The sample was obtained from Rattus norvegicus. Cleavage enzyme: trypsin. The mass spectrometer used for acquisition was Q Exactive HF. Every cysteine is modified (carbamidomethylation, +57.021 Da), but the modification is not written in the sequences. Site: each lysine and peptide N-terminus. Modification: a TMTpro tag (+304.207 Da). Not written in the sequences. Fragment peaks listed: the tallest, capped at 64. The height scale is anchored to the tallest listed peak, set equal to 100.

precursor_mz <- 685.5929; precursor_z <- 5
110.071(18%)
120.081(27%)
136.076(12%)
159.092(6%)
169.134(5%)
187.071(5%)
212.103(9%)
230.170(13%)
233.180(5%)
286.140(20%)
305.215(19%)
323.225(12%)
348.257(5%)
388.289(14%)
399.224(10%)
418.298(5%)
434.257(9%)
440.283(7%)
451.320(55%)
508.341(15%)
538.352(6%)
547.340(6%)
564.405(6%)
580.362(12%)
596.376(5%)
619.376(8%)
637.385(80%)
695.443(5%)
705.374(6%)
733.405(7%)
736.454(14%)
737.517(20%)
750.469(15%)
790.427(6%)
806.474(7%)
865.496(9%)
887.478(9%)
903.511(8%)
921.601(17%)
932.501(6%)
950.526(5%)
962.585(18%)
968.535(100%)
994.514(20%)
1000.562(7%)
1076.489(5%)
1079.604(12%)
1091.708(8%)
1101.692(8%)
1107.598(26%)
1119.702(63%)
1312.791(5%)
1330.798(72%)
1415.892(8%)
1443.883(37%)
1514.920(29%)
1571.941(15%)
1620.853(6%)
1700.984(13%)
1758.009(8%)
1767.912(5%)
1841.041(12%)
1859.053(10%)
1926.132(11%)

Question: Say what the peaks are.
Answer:
| m/z | ion |
|---|---|
| 451.320 | y1 |
| 580.362 | y2 |
| 637.385 | y3 |
| 750.469 | y4 |
| 737.517 | b1 |
| 921.601 | b3 |
| 1119.702 | b5 |
| 1330.798 | b8 |
| 1443.883 | b9 |
| 1514.920 | b10 |
| 1571.941 | b11 |
| 1700.984 | b12 |
| 1758.009 | b13 |
| 1859.053 | b14 |
| 619.376 | y3-H2O |
| 1107.598 | y7-NH3 |
| 1101.692 | b5-H2O |
| 1312.791 | b8-H2O |
| 1841.041 | b14-H2O |
| 1091.708 | a5 |
| 1415.892 | a9 |
| 187.071 | int(GE) |
| 212.103 | int(PGG) |
| 286.140 | int(SPT) |
| 305.215 | intact tag |

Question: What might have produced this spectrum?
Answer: KPSPTPGGLAGEGTLQSLTCLIGEK
Probability: 99%

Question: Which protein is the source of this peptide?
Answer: Activated CDC42 kinase 1 (Tnk2, Q5U2X5), residues 100 to 124.

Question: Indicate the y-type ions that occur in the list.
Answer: y1, y2, y3 and y4.

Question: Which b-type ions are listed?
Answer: b1, b3, b5, b8, b9, b10, b11, b12, b13 and b14.

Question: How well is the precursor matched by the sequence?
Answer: The calculated m/z is 685.5926, so the error is +0.5 ppm.